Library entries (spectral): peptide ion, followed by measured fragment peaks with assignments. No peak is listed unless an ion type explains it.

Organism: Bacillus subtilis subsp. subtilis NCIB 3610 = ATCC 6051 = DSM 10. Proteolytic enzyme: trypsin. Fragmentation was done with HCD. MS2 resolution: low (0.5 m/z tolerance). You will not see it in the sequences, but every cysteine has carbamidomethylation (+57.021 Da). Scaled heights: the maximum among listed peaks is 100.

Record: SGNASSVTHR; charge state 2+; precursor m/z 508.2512
259.13	42	b3+
302.19	11	a4+
312.09	18	y2+ or b4-H2O+
330.12	23	b4+
343.69	9	y6++
379.39	12	y7++
399.10	6	b5-H2O+
400.13	10	b5-NH3+
413.20	34	y3+
417.12	5	b5+
427.35	7	y8-H2O++
436.47	18	y8++
464.86	16	y9++
487.01	6	b6-NH3+
499.74	53	prec-H2O++
512.25	27	y4+
513.22	6	y4+ isotope
582.27	6	y5-NH3+
599.20	61	y5+
600.34	16	y5+ isotope
668.27	8	y6-H2O+
686.31	100	y6+
757.31	39	y7+
758.31	11	y7+ isotope
871.25	9	y8+
Confidence: very strong, 99%

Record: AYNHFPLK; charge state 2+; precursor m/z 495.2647
207.10	100	a2+
235.14	41	b2+
260.18	22	y2+
317.17	18	b5++
357.21	78	y3+
378.31	29	y6++
458.21	28	a4+
486.51	75	prec-H2O++
504.24	45	y4+
633.24	61	b5+
641.36	26	y5+
755.38	46	y6+
843.24	18	b7+
Confidence: very strong, 99%

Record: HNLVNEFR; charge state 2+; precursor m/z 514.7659
235.13	23	b2-NH3+
252.12	56	b2+
305.20	11	y2-NH3+
322.18	46	y2+
347.17	23	b3-H2O+
365.19	13	b3+
464.17	7	b4+
548.13	10	y4-NH3+
565.16	24	y4+
664.27	36	y5+
665.27	7	y5+ isotope
707.24	8	b6+
777.30	61	y6+
778.35	18	y6+ isotope
874.32	16	y7-NH3+
891.41	100	y7+
892.45	33	y7+ isotope
Confidence: very strong, 99%